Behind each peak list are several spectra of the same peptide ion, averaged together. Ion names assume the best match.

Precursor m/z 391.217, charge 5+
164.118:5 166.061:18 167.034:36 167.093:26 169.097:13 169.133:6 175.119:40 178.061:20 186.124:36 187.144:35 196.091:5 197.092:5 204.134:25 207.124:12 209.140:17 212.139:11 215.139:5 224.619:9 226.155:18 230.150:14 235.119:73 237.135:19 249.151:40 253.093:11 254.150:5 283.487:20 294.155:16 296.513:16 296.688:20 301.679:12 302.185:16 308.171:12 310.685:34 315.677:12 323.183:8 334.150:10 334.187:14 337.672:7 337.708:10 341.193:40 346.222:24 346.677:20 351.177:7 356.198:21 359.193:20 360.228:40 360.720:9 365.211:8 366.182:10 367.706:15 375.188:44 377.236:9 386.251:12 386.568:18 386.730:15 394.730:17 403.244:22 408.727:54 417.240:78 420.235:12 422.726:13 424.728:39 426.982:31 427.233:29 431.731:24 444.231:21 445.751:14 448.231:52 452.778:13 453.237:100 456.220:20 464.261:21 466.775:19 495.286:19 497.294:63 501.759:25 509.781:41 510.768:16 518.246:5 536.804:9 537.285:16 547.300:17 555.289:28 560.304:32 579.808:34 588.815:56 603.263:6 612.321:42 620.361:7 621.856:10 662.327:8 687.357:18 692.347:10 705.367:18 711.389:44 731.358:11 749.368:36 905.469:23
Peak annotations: none
First choice: unassigned

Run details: The specimen is from Escherichia coli. These are HCD spectra.